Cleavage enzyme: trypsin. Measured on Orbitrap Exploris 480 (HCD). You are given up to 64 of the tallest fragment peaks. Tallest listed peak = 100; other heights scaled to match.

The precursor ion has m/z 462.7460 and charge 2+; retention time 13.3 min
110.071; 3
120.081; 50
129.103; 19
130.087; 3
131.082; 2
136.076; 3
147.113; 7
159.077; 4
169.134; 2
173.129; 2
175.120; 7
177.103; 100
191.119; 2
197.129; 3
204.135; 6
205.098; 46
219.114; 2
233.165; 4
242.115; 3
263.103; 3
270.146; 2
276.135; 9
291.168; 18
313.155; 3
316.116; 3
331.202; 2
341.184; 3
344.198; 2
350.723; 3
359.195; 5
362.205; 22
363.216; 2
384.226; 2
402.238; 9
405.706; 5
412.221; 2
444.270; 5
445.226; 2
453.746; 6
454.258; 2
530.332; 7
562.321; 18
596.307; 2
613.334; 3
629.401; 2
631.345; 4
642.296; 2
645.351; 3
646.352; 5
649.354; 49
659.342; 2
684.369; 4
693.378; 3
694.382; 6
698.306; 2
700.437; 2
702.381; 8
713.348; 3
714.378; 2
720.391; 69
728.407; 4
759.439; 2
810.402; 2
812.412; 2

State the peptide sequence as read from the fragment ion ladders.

Given a precursor m/z of 462.7460 and a charge of 2+, the neutral mass equals 923.477 Da.

y ladder as read from the C-terminus, with water plus a proton (19.018) as the base:
y1 147.113: +128.095 = K
y2 204.135: +57.022 = G
y3 291.168: +87.033 = S
y4 362.205: +71.037 = A
y6 562.321: +200.116 = a gap, perhaps L/I + S, or T + V
y7 649.354: +87.033 = S
y8 720.391: +71.037 = A
MH+ minus the last y ion: 204.09 = a gap, perhaps F + G

b ions: N-terminus first, starting mass one proton (1.007):
b2 205.098: +204.091 = a gap, perhaps F + G
b3 276.135: +71.037 = A

The steps fix {204.091}AS{200.116}ASGK, where a mass stands for residues that they leave open.

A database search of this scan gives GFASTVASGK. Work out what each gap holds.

- GF: calculated 204.090, observed 204.091
- TV: calculated 200.116, observed 200.116
Calculated mass 923.471 Da; observed 923.477 Da.

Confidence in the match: secure
Peak assignments: 120.081 [Imm-F]; 129.103 [y_1-H2O]; 130.087 [y_1-NH3]; 131.082 [int(AS-CO)]; 147.113 [y_1]; 159.077 [int(AS)]; 177.103 [a_2]; 191.119 [int(FA-CO)]; 204.135 [y_2]; 205.098 [b_2]; 219.114 [int(FA)]; 276.135 [b_3]; 291.168 [y_3]; 344.198 [y_4-H2O]; 359.195 [int(ASTV)]; 362.205 [y_4]; 562.321 [y_6]; 631.345 [y_7-H2O]; 649.354 [y_7]; 702.381 [y_8-H2O]; 720.391 [y_8]